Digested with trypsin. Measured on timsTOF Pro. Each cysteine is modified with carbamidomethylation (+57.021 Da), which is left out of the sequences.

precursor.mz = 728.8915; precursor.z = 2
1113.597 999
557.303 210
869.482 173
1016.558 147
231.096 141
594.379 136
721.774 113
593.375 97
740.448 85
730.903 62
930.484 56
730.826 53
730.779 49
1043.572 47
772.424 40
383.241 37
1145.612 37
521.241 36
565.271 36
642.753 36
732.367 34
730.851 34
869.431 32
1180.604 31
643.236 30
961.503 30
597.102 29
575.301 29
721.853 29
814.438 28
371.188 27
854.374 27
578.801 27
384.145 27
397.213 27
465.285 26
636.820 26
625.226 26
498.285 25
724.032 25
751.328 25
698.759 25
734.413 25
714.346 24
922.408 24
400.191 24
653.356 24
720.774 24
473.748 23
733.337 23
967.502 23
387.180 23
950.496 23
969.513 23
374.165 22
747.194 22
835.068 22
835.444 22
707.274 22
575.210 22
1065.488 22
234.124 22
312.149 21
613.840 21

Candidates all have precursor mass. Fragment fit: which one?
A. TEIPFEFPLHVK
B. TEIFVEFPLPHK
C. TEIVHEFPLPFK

TEIPFEFPLHVK, candidate A. Matched b and y ions: 9 for A, 4 for B and 4 for C.

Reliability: 0.99
Peak identities: y9 1113.597, y9++ 557.303, y7 869.482, y8 1016.558, b2 231.096, y5 593.375, y6 740.448, y3 383.241, internal PFEF 521.241, y10++ 613.840